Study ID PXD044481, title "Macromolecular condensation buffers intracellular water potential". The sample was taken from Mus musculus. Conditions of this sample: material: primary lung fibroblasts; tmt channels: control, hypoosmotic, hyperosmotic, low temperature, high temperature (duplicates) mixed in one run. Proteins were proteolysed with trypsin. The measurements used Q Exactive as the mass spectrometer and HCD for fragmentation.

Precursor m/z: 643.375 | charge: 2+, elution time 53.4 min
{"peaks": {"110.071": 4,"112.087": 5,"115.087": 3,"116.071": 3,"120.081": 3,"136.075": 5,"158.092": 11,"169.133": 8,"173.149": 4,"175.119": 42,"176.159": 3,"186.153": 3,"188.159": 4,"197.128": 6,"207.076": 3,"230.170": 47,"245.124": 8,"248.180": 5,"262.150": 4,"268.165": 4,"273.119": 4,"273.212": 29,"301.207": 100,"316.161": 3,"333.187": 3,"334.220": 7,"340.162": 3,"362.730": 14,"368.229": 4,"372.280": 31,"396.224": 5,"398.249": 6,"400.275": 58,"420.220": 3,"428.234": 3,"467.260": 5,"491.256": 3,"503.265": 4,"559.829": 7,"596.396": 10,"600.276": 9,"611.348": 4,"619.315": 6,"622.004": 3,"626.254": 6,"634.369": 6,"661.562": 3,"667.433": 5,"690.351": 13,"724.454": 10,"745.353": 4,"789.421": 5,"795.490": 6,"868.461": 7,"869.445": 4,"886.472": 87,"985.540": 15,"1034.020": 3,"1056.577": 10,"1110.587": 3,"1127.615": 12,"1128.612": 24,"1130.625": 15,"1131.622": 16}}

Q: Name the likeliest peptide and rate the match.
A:
1) [+229.1629]-AVPVAGAASASR [99%]

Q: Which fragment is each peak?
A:
R-NH3 immonium 112.087
y1-NH3 158.092
int VP-CO 169.133
y1 175.119
int VP 197.128
whole tag 230.170
y2-NH3 245.124
y2 262.150
int PVA 268.165
a1 273.212
b1 301.207
y3-NH3 316.161
y3 333.187
a2 372.280
int PVAGA 396.224
b2 400.275
y4 420.220
int PVAGAA 467.260
y5 491.256
b4 596.396
y7 619.315
prec-H2O(2+) 634.369
b5 667.433
y8 690.351
b6 724.454
y9 789.421
b7 795.490
y10-H2O 868.461
y10-NH3 869.445
y10 886.472
y11 985.540

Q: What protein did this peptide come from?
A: VPS10 domain-containing receptor SorCS2 (Sorcs2, Q9EPR5), residues 118 to 129.

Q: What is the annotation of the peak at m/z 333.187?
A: The ion y3 gives the peak at m/z 333.187; it corresponds to the last 3 residues (ASR), charge 1+.

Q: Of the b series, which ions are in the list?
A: b1, b2, b4, b5, b6 and b7.